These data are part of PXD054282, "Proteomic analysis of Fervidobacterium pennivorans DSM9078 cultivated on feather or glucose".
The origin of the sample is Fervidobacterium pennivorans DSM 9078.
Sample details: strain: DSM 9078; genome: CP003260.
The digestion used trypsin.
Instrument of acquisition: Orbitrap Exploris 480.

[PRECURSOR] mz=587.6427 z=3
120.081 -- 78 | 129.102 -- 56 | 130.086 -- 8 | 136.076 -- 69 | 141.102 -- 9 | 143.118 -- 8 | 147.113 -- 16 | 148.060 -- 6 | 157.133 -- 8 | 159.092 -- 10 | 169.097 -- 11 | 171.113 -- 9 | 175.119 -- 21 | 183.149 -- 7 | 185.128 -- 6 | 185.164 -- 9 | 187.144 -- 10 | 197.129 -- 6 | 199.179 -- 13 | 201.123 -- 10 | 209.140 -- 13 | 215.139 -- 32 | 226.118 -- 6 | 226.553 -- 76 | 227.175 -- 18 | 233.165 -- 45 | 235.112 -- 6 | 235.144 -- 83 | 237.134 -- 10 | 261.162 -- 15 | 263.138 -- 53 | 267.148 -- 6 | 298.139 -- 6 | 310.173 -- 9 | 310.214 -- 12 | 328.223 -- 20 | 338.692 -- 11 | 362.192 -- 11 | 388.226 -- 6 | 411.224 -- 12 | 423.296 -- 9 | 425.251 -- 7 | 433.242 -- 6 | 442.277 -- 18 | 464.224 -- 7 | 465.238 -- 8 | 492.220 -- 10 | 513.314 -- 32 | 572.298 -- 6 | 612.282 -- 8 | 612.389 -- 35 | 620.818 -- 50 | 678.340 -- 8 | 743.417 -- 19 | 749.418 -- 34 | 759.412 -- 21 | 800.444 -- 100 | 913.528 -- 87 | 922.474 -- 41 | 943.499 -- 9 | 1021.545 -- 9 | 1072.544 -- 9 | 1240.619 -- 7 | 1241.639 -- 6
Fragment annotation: 175.119 -> y1+, 759.412 -> y6+, 922.474 -> y7+, 1021.545 -> y8+, 237.134 -> b2+, 465.238 -> b4+, 612.282 -> b5+, 411.224 -> b7-H2O++, 209.140 -> a2+, 136.076 -> Y immonium, 159.092 -> W immonium
Top hit: HVDLM(ox)KVYGIEWVR [very high]
Chemical formula: C81H125N21O21S
Cleavages seen: 7 of 13
Protein's organism: Fervidobacterium pennivorans
Observed mass: 1759.906 Da
Likely interfering peptide: YVIGMVAPAVR (2+, m/z 588.33): 263.138 -> b2+, 433.242 -> b4+, 442.277 -> y4+, 513.314 -> y5+, 743.417 -> y7+, 800.444 -> y8+, 913.528 -> y9+